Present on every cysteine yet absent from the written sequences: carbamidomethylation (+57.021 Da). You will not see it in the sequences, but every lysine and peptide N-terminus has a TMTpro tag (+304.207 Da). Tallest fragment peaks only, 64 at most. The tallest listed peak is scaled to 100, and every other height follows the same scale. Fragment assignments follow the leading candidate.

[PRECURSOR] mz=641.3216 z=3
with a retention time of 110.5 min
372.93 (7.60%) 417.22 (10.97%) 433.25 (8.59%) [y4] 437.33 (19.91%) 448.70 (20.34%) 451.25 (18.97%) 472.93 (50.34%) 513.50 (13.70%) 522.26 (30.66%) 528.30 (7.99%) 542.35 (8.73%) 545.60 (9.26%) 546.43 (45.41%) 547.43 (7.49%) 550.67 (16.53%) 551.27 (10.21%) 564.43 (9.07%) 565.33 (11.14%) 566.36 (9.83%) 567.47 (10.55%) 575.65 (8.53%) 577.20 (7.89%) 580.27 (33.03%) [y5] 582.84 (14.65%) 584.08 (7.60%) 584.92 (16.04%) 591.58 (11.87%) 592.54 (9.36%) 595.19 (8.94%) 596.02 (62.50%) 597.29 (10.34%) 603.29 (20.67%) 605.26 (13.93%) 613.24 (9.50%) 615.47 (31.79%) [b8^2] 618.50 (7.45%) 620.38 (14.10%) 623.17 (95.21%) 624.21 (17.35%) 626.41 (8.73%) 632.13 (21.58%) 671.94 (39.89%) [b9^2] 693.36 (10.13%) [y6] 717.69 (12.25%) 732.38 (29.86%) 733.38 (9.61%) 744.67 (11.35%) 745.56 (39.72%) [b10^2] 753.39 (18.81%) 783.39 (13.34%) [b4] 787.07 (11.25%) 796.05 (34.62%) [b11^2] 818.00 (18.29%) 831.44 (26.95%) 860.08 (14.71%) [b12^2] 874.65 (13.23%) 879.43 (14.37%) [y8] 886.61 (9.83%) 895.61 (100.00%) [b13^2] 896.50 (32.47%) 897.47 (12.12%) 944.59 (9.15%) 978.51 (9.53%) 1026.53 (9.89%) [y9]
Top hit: YAEDIFGELFTQAN
Posterior probability: 0.90
PTMs: only the fixed ones; Calculated mass: 1920.9430 Da; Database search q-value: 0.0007; Observed mass: 1920.943 Da; Termini: one end was not made by the enzyme

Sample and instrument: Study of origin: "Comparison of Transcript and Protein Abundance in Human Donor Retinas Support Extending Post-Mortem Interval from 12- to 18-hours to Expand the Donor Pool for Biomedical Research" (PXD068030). Sample source (organism): Homo sapiens. Recorded for this sample: material: retina (macular punch inferior to fovea); mixed in multiplex: post-mortem interval 12 h and 18 h, 7 donors; fraction: high pH fraction 26% acetonitrile. enzyme=trypsin. Spectra from Orbitrap Eclipse, fragmentation method CID. Fragments were measured at unit resolution, so match them within 0.5 m/z.